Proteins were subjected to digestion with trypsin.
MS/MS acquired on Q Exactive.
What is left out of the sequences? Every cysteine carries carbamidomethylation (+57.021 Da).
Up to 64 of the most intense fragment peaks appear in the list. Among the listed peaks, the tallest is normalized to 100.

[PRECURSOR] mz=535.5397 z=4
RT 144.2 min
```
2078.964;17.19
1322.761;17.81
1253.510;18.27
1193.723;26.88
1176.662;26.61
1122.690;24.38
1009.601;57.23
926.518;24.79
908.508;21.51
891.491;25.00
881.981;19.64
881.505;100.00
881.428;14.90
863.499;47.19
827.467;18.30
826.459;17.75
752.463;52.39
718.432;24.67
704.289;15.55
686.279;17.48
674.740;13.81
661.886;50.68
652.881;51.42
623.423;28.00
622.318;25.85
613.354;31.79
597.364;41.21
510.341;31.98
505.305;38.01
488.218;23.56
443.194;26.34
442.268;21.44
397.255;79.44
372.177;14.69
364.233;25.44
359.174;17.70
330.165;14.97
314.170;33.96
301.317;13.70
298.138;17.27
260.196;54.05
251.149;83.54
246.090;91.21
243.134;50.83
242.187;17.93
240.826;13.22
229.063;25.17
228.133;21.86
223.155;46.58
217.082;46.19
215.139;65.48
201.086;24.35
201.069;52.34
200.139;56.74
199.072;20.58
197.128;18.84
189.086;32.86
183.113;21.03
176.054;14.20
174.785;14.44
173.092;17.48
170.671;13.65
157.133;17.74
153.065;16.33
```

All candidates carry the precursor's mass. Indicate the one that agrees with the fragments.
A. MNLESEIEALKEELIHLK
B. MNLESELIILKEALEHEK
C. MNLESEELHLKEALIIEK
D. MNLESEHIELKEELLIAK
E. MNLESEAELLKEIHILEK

A

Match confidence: 99%
Fragment ions: 173.09 internal EA-CO; 189.09 internal ES-CO; 199.07 internal ES-H2O; 200.14 internal NL-CO; 201.09 internal EA; 215.14 internal LE-CO; 217.08 internal ES; 223.16 internal IH-CO; 228.13 internal NL; 229.06 b2-NH3; 242.19 y2-H2O; 243.13 internal LE; 246.09 b2; 251.15 internal IH; 260.20 y2; 314.17 internal IEA; 330.17 internal LES; 359.17 b3; 364.23 internal LIH; 372.18 internal EIE; 397.26 y3; 442.27 internal EALK; 488.22 b4; 505.31 y8²⁺; 510.34 y4; 597.36 y10²⁺; 623.42 y5; 652.88 y11-H2O²⁺; 661.89 y11²⁺; 686.28 b6-H2O; 704.29 b6; 718.43 y12²⁺; 752.46 y6; 826.46 y14²⁺; 863.50 y7-H2O; 881.51 y7; 881.98 y15-H2O²⁺; 1009.60 y8; 1122.69 y9; 1193.72 y10; 1322.76 y11